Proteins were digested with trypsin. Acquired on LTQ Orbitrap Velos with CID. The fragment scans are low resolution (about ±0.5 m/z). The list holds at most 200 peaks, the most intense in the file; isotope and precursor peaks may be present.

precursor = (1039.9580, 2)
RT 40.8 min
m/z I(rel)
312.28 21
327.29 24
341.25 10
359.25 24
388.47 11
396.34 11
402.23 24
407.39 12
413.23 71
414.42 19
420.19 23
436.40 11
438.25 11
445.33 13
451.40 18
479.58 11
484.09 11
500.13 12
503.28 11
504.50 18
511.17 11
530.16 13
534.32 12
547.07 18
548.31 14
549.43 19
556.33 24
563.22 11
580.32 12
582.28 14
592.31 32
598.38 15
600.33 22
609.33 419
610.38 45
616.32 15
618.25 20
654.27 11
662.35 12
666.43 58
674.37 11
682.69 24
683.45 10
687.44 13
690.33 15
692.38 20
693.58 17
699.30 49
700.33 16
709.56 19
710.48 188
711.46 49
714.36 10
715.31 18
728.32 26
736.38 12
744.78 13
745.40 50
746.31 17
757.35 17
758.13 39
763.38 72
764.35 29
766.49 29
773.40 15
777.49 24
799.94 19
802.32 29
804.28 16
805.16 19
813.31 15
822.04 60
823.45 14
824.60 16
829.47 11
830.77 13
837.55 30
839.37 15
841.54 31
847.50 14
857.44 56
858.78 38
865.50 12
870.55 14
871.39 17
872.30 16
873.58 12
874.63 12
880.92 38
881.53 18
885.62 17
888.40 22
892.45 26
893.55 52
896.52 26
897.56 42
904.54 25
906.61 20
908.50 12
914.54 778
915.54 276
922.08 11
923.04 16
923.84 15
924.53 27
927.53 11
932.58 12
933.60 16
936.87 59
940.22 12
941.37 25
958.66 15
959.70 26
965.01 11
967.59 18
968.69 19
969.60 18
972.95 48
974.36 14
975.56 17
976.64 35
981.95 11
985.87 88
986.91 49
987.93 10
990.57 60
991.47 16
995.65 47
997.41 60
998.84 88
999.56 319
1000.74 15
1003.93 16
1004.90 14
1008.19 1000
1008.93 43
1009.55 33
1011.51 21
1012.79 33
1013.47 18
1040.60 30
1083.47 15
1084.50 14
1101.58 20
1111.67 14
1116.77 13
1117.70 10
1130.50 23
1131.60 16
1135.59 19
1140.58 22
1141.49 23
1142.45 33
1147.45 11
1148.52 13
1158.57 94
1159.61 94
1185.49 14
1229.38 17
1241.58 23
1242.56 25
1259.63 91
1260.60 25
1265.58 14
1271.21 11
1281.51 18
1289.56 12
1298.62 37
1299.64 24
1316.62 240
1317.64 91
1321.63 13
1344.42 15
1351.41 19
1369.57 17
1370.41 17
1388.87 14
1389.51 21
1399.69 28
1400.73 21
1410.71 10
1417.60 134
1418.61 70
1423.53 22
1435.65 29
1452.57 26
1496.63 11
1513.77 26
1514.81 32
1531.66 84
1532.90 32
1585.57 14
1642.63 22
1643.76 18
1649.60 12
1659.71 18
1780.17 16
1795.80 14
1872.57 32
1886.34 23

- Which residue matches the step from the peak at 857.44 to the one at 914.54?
  The gap is 57.10, which matches glycine (G), residue mass 57.02.

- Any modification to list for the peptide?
  Affirmative: acetylation on the N-terminus and oxidation on M1.

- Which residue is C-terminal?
  Residue: arginine (R).

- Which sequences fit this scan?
  [Acetyl]-M[Oxidation]ETQNTGTEDGFTPVTHR, confident

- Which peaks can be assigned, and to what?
  312.28: y2 | 402.23: b3-H2O | 413.23: y3 | 414.42: y3 iso1 | 420.19: b3 | 592.31: y5-NH3 | 609.33: y5 | 610.38: y5 iso1 | 710.48: y6 | 711.46: y6 iso1 | 745.40: b6-H2O | 763.38: b6 | 764.35: b6 iso1 | 766.49: y14 2+ | 802.32: b7-H2O | 857.44: y7 | 880.92: y16 2+ | 896.52: y8-H2O | 914.54: y8 | 915.54: y8 iso1 | 1011.51: y9-H2O | 1140.58: y10-H2O | 1141.49: y10-NH3 | 1158.57: y10 | 1241.58: y11-H2O | 1242.56: y11-NH3 | 1259.63: y11 | 1260.60: y11 iso1 | 1298.62: y12-H2O | 1316.62: y12 | 1317.64: y12 iso1 | 1399.69: y13-H2O | 1417.60: y13 | 1418.61: y13 iso1 | 1452.57: b13-H2O | 1513.77: y14-H2O | 1531.66: y14

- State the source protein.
  RNA-binding protein PNO1 (Pno1, Q6VBQ8, Rattus norvegicus), residues 1 to 18; it is shared, with other genes numbering 1.